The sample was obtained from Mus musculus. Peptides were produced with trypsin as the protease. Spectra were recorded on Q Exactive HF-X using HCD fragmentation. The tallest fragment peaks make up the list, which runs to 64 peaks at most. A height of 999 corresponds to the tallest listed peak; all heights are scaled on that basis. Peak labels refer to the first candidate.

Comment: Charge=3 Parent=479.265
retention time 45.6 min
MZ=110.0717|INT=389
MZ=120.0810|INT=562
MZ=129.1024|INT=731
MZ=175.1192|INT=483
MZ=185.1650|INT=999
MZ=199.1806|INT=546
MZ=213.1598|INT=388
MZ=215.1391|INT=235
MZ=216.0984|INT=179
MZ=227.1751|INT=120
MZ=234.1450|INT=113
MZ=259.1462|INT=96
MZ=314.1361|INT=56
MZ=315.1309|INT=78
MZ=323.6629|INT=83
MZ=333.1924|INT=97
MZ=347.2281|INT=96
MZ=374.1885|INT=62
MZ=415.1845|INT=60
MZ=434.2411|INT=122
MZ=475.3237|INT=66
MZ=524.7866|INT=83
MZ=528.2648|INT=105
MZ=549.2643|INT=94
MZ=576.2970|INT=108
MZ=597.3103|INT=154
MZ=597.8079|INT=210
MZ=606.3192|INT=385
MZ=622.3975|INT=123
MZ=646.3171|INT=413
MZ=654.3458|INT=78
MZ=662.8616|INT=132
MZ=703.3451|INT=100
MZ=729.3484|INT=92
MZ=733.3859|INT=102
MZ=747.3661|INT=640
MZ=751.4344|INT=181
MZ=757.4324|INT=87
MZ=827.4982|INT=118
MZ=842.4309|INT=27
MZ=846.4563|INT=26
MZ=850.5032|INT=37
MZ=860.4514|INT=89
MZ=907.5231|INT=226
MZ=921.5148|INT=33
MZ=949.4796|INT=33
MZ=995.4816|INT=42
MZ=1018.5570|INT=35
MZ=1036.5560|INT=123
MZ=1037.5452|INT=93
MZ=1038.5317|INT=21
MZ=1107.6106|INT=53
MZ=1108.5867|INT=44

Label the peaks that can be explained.
120.0810 immonium F, 129.1024 y1-H2O, 215.1391 b2, 234.1450 y2, 347.2281 y3, 475.3237 y4, 622.3975 y5, 751.4344 y6, 850.5032 y7, 907.5231 y8, 1018.5570 y9-H2O, 1107.6106 y10

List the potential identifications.
LTNAEGVEFKLSK
Estimated probability: 99%
Runners-up: none
Another precursor seems to contribute: VITPDTWK (2+), giving 213.1598 b2, 333.1924 y2, 434.2411 y3, 549.2643 y4, 646.3171 y5, 747.3661 y6, 860.4514 y7